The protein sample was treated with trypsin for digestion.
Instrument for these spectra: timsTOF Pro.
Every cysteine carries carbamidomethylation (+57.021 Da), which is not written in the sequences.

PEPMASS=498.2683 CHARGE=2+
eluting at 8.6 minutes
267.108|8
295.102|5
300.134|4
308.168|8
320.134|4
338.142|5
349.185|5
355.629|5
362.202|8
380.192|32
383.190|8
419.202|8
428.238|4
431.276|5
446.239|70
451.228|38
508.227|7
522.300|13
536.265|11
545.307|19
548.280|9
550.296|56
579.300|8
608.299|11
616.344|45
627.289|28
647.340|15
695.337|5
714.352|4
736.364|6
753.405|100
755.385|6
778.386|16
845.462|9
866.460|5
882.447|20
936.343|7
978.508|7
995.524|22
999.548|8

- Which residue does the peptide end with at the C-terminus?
  K (lysine).

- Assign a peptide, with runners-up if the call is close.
  LEHAVPMAK, probability 99%

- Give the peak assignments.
  349.185: y3 | 446.239: y4 | 545.307: y5 | 616.344: y6 | 753.405: y7 | 882.447: y8 | 380.192: b3 | 451.228: b4 | 550.296: b5 | 647.340: b6 | 778.386: b7 | 736.364: y7-17 | 522.300: a5 | 995.524: prec | 267.108: int EH | 300.134: int PMA | 308.168: int HAV | 320.134: int EHA-18 | 338.142: int EHA

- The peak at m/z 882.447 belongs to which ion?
  That peak, m/z 882.447, is y8: the last 8 residues (EHAVPMAK), charge 1+.

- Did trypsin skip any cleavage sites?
  Zero.

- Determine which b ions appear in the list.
  b3, b4, b5, b6 and b7.

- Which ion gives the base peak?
  The ion y7 accounts for m/z 753.405: the last 7 residues (HAVPMAK), charge 1+.